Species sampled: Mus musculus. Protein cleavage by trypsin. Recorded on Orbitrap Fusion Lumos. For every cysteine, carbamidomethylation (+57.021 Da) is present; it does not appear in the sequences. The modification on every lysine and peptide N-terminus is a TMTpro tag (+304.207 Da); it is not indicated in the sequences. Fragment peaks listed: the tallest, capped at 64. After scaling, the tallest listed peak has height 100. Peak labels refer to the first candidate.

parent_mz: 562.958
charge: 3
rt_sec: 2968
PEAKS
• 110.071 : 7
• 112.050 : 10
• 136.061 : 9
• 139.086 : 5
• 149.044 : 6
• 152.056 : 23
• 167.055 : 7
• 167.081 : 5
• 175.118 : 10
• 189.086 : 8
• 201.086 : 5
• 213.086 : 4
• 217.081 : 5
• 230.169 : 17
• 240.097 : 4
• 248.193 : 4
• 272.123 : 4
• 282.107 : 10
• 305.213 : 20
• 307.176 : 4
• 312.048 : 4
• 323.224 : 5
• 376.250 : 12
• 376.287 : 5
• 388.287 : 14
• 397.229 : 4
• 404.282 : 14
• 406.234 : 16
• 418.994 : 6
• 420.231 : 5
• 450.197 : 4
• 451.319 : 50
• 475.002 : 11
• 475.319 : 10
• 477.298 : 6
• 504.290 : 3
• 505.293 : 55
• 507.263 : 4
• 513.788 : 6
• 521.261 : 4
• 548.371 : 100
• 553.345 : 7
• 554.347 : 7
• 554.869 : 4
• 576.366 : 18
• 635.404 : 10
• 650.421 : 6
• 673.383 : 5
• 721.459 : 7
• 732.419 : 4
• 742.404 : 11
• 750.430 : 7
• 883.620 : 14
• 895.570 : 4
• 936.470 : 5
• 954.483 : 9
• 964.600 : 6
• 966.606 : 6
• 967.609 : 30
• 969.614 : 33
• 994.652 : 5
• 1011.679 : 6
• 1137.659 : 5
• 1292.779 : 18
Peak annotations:
* 451.319 = y(1) +K
* 548.371 = y(2) +P
* 635.404 = y(3) +S
* 750.430 = y(4) +D
* 376.250 = b(1) +A
* 505.293 = b(2) +E
* 673.383 = b(4) +PA
* 732.419 = y(4)-18
* 742.404 = b(5)-98
* 954.483 = b(7)-98
* 477.298 = a(2)
* 305.213 = whole tag
Peptide call: AEPAS(+79.97)PDSPK
Assignment confidence: 99%
Alternatives: none
Bond coverage: 7 of 9
From protein: Steroid hormone receptor ERR1 (Esrra, O08580)